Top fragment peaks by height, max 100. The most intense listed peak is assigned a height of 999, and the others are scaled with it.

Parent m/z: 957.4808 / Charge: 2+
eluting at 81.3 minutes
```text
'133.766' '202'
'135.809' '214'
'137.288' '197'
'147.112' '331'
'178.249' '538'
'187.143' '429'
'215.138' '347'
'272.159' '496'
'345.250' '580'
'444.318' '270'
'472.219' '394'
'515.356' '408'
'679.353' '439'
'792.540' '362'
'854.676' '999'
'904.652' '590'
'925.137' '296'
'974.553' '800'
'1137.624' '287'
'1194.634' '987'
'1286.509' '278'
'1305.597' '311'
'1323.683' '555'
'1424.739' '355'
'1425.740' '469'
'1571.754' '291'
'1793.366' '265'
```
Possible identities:
* TLGAM(ox)TEGYSGSDIAVVVK - almost certain, 99%
Formula: C82H136N20O30S | Calculated mass: 1912.9452 Da | Residues whose order the peaks leave open: T1-L2, S10-D13
Peak identities: y12 = 1194.634; y10 = 974.553; y3 = 345.250; y13 = 1323.683; b3 = 272.159; y14 iso1 = 1425.740; a2 = 187.143; y5 = 515.356; b5-H2O = 472.219; y14 = 1424.739; b2 = 215.138; y1 = 147.112; y15 = 1571.754; y11 = 1137.624; b13 = 1286.509; y4 = 444.318

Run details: Conditions of this sample: organism: Saccharomyces cerevisiae. Protease used: trypsin. MS/MS fragmentation: HCD.